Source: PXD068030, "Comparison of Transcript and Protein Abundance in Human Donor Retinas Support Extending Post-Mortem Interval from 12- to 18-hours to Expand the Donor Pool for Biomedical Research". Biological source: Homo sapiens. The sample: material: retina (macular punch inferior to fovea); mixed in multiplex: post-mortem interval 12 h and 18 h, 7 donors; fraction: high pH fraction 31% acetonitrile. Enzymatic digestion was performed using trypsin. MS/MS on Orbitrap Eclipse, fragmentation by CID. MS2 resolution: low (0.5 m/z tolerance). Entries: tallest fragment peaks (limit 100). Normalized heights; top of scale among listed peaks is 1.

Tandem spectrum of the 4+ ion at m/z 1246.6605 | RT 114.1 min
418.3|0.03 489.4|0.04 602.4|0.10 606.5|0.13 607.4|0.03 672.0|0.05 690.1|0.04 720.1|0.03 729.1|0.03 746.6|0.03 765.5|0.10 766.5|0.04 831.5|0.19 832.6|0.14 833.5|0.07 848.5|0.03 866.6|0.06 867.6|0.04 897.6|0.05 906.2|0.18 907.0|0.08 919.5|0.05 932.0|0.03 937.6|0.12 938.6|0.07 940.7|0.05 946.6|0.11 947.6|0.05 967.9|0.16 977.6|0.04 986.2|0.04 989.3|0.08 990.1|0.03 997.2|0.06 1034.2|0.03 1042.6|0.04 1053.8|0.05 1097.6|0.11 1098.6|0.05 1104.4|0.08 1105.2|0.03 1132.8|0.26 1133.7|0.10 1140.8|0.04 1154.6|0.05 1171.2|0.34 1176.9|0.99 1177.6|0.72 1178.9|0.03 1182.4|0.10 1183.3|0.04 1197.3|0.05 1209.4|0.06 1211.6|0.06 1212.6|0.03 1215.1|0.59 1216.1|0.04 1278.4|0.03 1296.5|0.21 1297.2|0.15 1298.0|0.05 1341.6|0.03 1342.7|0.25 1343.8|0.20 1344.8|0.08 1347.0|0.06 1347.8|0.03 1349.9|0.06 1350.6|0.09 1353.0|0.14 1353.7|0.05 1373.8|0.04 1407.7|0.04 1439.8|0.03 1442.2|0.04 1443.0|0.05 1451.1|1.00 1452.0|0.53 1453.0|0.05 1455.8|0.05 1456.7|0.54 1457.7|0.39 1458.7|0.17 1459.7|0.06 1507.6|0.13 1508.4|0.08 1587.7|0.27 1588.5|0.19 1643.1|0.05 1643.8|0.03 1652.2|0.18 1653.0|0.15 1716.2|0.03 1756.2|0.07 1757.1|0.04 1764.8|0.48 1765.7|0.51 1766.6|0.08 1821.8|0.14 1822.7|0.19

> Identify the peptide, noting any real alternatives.
- [TMTpro]-LALYTAC[Carbamidomethyl]GGMNPQEC[Carbamidomethyl]LPVILDVGTENEELLK[TMTpro]DPLYIGLR [99%]

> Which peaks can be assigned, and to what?
ion	m/z
b1	418.3
b2	489.4
b3	602.4
b9++	606.5
b4	765.5
b4 M+1	766.5
y7	831.5
b5-H2O	848.5
b5	866.6
b14++	906.2
b6-H2O	919.5
b6	937.6
b6 M+1	938.6
y8	946.6
y8 M+1	947.6
y23+++	967.9
b7	1097.6
b7 M+1	1098.6
y17++	1132.8
b8	1154.6
y28+++	1176.9
y18++	1182.4
b19++	1197.3
b9	1211.6
b9 M+1	1212.6
y29+++	1215.1
y20++ or y32+++	1296.5
b10	1342.7
b10 M+1	1343.8
y21++	1353.0
y23++	1451.1
b11	1456.7
b11 M+1	1457.7
y24++	1507.6
y25++	1587.7
y26++	1652.2
y28++	1764.8
y29++	1821.8

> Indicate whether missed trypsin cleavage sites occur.
The count is 1, after K31.